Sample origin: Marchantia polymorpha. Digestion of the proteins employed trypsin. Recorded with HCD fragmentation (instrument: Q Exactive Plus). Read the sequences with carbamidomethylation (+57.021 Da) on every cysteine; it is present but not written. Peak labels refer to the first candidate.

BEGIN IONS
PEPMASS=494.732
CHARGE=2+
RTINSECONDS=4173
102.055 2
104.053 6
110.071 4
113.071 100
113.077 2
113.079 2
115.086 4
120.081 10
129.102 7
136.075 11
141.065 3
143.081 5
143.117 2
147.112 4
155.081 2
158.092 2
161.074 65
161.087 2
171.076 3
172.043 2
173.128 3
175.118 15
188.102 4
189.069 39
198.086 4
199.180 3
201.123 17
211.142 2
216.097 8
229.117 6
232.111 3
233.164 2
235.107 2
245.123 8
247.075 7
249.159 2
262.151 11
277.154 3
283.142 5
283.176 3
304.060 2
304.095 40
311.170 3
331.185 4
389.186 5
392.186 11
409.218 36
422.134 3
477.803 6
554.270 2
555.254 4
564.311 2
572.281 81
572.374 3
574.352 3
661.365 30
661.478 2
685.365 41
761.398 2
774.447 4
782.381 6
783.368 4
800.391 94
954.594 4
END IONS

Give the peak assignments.
| m/z | ion |
|---|---|
| 175.12 | y1+ +R |
| 262.15 | y2+ +S |
| 409.22 | y3+ +F |
| 572.28 | y4+ +Y |
| 685.37 | y5+ +L |
| 800.39 | y6+ +D |
| 189.07 | b2+ +GM |
| 304.10 | b3+ +D |
| 158.09 | y1-NH3+ |
| 245.12 | y2-NH3+ |
| 554.27 | y4-H2O+ |
| 555.25 | y4-NH3+ |
| 782.38 | y6-H2O+ |
| 783.37 | y6-NH3+ |
| 161.07 | a2+ |
| 201.12 | int(DL-CO) |
| 229.12 | int(DL) |
| 235.11 | int(FS) |
| 247.08 | int(MD) |
| 249.16 | int(LY-CO) |
| 277.15 | int(LY) |
| 104.05 | imm(M) |
| 120.08 | imm(F) |
| 136.08 | imm(Y) |

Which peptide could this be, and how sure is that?
- GMDLYFSR | 99%

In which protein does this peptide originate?
Peptidase M1 leukotriene A4 hydrolase/aminopeptidase C-terminal domain-containing protein (AXG93_3102s1340, A0A176W8A8), residues 567 to 574.